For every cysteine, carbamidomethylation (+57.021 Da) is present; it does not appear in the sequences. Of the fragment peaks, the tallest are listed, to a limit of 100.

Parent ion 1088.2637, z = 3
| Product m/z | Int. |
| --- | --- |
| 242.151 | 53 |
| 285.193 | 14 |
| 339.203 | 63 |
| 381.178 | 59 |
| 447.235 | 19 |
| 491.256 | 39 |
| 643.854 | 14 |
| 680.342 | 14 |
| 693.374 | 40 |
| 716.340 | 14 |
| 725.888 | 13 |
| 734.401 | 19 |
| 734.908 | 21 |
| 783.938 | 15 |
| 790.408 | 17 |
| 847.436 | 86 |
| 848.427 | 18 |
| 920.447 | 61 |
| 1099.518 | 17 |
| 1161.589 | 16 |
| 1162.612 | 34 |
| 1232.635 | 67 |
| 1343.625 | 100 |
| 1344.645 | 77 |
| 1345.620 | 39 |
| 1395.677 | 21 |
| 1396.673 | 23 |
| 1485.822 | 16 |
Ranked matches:
1. LQGLRPLTDYQVTVVALYANSIGEAVSGTAR (90%)
PTMs: none
Elemental formula: C144H236N40O46
Theoretical neutral mass: 3261.7357 Da
Precursor mass error: +10.3 ppm
Share of listed intensity explained: 40%
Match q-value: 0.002
From protein: Collagen alpha-1(VII) chain (Col7a1, Q63870)
Residues: 295-325
Protein's organism: Mus musculus
Observed mass: 3261.769 Da
Order taken from the database: L1-Q2, G3-T13, V14-L17, N20-I22, E24-V26, S27-R31
Assignments: {"b2": 242.15, "y5": 491.26, "b13-H2O 2+": 734.40, "b13-H2O 2+ isotope": 734.91, "b14-H2O 2+": 783.94, "y8": 790.41, "y9": 847.44, "y12": 1161.59, "y13": 1232.64, "y14": 1395.68, "y14 isotope": 1396.67, "b13": 1485.82}

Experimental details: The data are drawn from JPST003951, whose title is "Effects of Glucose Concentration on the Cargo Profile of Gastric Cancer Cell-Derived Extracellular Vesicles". Species sampled: Mus musculus. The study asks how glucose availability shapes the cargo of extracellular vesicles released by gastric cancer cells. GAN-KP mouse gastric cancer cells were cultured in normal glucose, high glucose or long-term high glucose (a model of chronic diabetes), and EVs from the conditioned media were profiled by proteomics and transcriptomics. Experimental condition: strain: GAN-KP gastric cancer cells; material: extracellular vesicles from conditioned medium. The protease here was trypsin. Acquired on Q Exactive.